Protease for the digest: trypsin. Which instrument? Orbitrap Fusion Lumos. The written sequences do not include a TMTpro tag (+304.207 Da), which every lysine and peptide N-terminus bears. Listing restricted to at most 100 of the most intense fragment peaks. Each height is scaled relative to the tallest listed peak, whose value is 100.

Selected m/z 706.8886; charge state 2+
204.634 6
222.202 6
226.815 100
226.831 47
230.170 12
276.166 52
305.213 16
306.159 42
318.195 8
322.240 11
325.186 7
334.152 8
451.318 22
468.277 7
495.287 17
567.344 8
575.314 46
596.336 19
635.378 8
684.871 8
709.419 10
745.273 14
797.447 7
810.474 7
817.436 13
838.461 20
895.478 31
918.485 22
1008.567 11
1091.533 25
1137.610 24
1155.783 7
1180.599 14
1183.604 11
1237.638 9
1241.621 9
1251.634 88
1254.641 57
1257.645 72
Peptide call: W(kyn)TLEGIETR, 65%; W(kyn)TIEGIETR, 25%
I/L variants: identical fragment masses.
Peak annotations (top candidate):
ion	m/z
y2+	276.166
intact tag	305.213
b1+	495.287
y5+	575.314
b2+	596.336
b3+	709.419
y7+	817.436
b4+	838.461
b5+	895.478
y8+	918.485
b6+	1008.567
b7+	1137.610